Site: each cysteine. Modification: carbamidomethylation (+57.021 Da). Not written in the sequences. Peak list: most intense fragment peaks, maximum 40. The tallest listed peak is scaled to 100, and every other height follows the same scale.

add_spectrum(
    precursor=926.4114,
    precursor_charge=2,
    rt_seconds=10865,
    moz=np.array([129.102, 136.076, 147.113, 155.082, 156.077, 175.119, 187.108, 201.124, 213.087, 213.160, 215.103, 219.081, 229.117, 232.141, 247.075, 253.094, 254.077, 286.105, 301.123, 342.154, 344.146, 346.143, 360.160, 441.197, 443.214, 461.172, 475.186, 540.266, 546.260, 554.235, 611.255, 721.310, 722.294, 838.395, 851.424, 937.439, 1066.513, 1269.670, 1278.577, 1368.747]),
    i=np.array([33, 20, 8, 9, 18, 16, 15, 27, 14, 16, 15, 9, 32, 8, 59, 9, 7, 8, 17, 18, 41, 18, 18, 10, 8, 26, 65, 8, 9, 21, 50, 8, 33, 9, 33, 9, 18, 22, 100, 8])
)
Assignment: MDIDVPDVEVQGPDWH
Estimated confidence: 90%
Molecular formula: C81H118N20O28S; Matched intensity: 69%; Bond coverage: 10 of 15; Organism: Homo sapiens; Precursor neutral mass: 1850.808 Da; Order not fixed by the main ion series: M1-D2, P6-D7, V8-E9, V10-Q11, P13-D14
Peak assignments: {"156.077": "y(1)+ +H", "342.154": "y(2)+ +W", "554.235": "y(4)+ +PD", "611.255": "y(5)+ +G", "838.395": "y(7)+ +VQ", "1066.513": "y(9)+ +VE", "1278.577": "y(11)+ +PD", "247.075": "b(2)+ +MD", "360.160": "b(3)+ +I", "475.186": "b(4)+ +D", "721.310": "y(6)-H2O+", "722.294": "y(6)-NH3+", "219.081": "a(2)+", "155.082": "internal GP", "187.108": "internal DV-CO", "201.124": "internal DI-CO", "213.087": "internal PD", "215.103": "internal DV", "229.117": "internal DI", "344.146": "internal DID", "441.197": "internal PDVE", "443.214": "internal DIDV", "540.266": "internal PDVEV"}

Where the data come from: In terms of species, the sample is from Homo sapiens. Sample conditions: material: colon mucosa biopsy; clinical group: rheumatoid arthritis, gastrointestinal healthy; method: label-free LC-MS/MS, Q Exactive Plus, positive DDA. Fragmentation was carried out by HCD.